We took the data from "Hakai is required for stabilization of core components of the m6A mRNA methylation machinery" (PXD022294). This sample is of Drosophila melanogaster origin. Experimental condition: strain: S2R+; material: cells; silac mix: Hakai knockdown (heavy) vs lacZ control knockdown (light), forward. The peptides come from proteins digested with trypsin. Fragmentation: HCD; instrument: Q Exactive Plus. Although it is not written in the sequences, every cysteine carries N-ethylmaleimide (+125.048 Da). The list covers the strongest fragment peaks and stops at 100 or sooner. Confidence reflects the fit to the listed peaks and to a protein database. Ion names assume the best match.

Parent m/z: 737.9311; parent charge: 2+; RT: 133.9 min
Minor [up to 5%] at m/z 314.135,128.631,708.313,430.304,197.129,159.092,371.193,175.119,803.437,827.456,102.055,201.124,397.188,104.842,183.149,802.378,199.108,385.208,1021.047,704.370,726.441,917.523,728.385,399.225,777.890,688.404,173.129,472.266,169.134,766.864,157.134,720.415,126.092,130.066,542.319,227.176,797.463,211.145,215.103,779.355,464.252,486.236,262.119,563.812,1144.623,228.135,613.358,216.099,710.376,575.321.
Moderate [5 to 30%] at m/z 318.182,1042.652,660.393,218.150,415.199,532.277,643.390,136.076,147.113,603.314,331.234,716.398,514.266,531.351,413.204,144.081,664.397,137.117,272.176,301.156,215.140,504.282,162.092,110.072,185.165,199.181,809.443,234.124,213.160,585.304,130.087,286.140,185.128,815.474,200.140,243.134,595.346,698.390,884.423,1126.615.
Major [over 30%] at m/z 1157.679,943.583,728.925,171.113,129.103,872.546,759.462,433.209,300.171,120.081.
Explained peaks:
147.113  y1 +K
218.150  y2 +A
331.234  y3 +I
430.304  y4 +V
531.351  y5 +T
660.393  y6 +E
759.462  y7 +V
872.546  y8 +L
943.583  y9 +A
1042.652  y10 +V
1157.679  y11 +D
643.390  y12(2+) +K
318.182  b2 +[Acetyl]-FK
433.209  b3 +D
532.277  b4 +V
603.314  b5 +A
716.398  b6 +L
815.474  b7 +V
1144.623  b10 +ETV
129.103  y1-18
130.087  y1-17
200.140  y2-18
201.124  y2-17
300.171  b2-18
301.156  b2-17
415.199  b3-18
514.266  b4-18
585.304  b5-18
698.390  b6-18
797.463  b7-18
1126.615  b10-18
563.812  b10-18(2+)
162.092  a1
504.282  a4
575.321  a5
688.404  a6
728.925  prec-18(2+)
157.134  internal AL-28
171.113  internal VA
185.128  internal AL
185.165  internal LV-28
213.160  internal LV
215.103  internal DV
286.140  internal DVA
399.225  internal DVAL
102.055  imm. E
120.081  imm. F
Assignment: [Acetyl]-FKDVALVETVIAK, probability 85%; else something unlisted, probability 15%
Mods: acetylation on the N-terminus | Chemical formula: C69H115N15O20 | Calculated mass: 1473.8443 Da | Error: +2.3 ppm | Share of listed intensity explained: 78% | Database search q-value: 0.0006 | Species: Drosophila melanogaster | Observed mass: 1473.848 Da